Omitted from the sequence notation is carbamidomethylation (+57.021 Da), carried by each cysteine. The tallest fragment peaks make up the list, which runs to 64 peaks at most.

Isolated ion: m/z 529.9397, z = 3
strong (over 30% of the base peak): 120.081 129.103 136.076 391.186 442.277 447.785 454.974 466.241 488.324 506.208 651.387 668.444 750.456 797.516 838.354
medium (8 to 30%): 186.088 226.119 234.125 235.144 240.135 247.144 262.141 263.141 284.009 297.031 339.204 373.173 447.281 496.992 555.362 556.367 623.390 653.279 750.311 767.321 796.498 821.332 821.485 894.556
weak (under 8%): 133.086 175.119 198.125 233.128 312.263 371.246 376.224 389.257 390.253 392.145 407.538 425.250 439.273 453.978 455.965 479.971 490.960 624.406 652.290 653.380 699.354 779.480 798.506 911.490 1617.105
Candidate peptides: {"KFLVYVANFDEKD": "99%"}
Mods: none
Molecular formula: C75H110N16O22
Protein's organism: Homo sapiens
Order taken from the database: K1-L3, K12-D13
Marked peaks: 651.387 [b5], 136.076 [immonium Y], 838.354 [y7], 120.081 [immonium F], 750.456 [b6], 488.324 [b4], 506.208 [y4], 391.186 [y3], 373.173 [y3-H2O], 262.141 [y2], 767.321 [y6], 653.279 [y5], 821.332 [y7-NH3], 623.390 [a5], 263.141 [internal-VY], 235.144 [internal-VY-CO], 186.088 [internal-AN], 821.485 [b7], 371.246 [b3-H2O], 389.257 [b3], 376.224 [internal-LVY], 392.145 [internal-FDE]

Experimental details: The sample material stems from Homo sapiens. Fragmentation used: HCD.